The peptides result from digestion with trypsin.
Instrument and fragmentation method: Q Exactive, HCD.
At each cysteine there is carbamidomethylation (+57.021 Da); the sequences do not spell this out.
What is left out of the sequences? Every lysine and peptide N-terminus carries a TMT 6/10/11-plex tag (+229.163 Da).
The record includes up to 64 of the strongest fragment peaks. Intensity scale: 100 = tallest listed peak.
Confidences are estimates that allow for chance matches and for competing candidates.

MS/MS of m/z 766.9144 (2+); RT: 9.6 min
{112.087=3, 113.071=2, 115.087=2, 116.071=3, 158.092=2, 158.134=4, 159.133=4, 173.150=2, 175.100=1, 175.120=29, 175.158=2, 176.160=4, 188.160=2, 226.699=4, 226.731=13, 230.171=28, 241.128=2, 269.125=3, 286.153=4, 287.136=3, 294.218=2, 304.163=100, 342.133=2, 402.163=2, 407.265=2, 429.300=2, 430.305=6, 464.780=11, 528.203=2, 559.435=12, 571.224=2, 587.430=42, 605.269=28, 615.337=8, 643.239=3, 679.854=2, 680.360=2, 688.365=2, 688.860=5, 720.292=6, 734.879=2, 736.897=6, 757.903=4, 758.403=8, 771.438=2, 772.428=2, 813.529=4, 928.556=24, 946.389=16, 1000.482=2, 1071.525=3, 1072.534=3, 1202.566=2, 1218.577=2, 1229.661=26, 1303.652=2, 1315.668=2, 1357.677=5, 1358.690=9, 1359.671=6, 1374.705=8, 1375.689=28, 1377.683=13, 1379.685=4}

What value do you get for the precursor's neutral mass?
1531.814 Da, found by subtracting 1.00728 from the m/z and multiplying the difference by 2.

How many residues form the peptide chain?
A total of 8 residues.

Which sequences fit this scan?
{"KPEDWDER": "98%"}

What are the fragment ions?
{"175.120": "y(1) +R", "304.163": "y(2) +E", "605.269": "y(4) +WD", "720.292": "y(5) +D", "946.389": "y(7) +PE", "587.430": "b(1) +K", "813.529": "b(3) +PE", "928.556": "b(4) +D", "464.780": "b(4)++", "1229.661": "b(6) +WD", "615.337": "b(6)++", "1358.690": "b(7) +E", "679.854": "b(7)++", "158.092": "y(1)-NH3", "286.153": "y(2)-H2O", "287.136": "y(2)-NH3", "402.163": "y(3)-NH3", "559.435": "a(1)", "757.903": "p-H2O++", "758.403": "p-NH3++", "342.133": "internal PED", "528.203": "internal PEDW", "643.239": "internal PEDWD", "112.087": "R-NH3 immonium", "230.171": "whole tag", "680.360": "b(7)++ isotope"}

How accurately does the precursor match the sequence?
Theoretical m/z 766.9091; mass error +6.9 ppm.

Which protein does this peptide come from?
Calnexin homolog 1 (CNX1, P29402), residues 230 to 237 (shared; other genes: 5).